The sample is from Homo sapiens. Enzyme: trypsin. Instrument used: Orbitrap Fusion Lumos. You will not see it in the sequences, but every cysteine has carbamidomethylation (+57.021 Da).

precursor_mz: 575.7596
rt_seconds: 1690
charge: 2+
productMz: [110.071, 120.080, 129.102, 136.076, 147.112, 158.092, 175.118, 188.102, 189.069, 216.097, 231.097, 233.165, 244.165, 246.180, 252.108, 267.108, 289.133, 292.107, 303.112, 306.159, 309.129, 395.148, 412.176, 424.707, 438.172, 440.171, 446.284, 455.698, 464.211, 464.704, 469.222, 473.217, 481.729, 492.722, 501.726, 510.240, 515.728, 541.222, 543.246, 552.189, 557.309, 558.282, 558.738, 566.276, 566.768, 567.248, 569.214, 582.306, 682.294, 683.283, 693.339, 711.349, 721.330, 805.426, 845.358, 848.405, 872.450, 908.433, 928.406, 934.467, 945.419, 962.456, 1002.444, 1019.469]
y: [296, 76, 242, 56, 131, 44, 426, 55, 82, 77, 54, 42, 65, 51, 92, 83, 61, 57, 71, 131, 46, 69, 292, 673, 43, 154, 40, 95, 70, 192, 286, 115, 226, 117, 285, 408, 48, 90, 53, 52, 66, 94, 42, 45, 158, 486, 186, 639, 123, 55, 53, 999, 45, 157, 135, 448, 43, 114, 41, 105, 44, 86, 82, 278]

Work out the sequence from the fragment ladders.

From precursor m/z 575.7596 and charge 2+, the neutral mass comes to 1149.505 Da.

y ladder from the C-terminus, baseline water + proton = 19.018:
y1 175.118: +156.100 = R
y2 306.159: +131.041 = M
y3 469.222: +163.063 = Y
y4 582.306: +113.084 = L/I
y5 711.349: +129.043 = E
y6 848.405: +137.056 = H
y7 962.456: +114.051 = N
y8 1019.469: +57.013 = G
Last y ion to MH+: 131.04 = M

Series: b; read from: N-terminus; start: a proton (1.007):
b2 189.069: +188.062 = tentatively G + M, or S + T, order unknown
b3 303.112: +114.043 = N
b4 440.171: +137.059 = H
b5 569.214: +129.043 = E
b6 682.294: +113.080 = L/I
b7 845.358: +163.064 = Y
Taking water and the last b ion from MH+ leaves 287.14 = tentatively M + R, or T + W, order unknown

Sequence matched: MGNHELYMR (theoretical mass 1149.506 Da). The masses do not tell L from I, so that choice is not read from the ladders.

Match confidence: 99%
Peak assignments: 175.118 -> y1 | 306.159 -> y2 | 469.222 -> y3 | 582.306 -> y4 | 711.349 -> y5 | 848.405 -> y6 | 424.707 -> y6++ | 962.456 -> y7 | 481.729 -> y7++ | 1019.469 -> y8 | 510.240 -> y8++ | 189.069 -> b2 | 303.112 -> b3 | 440.171 -> b4 | 569.214 -> b5 | 682.294 -> b6 | 845.358 -> b7 | 158.092 -> y1-NH3 | 289.133 -> y2-NH3 | 693.339 -> y5-H2O | 945.419 -> y7-NH3 | 473.217 -> y7-NH3++ | 1002.444 -> y8-NH3 | 501.726 -> y8-NH3++ | 552.189 -> b5-NH3 | 412.176 -> a4 | 541.222 -> a5 | 567.248 -> p-NH3++ | 252.108 -> internal NH | 267.108 -> internal HE | 309.129 -> internal GNH | 438.172 -> internal GNHE | 110.071 -> immonium H | 136.076 -> immonium Y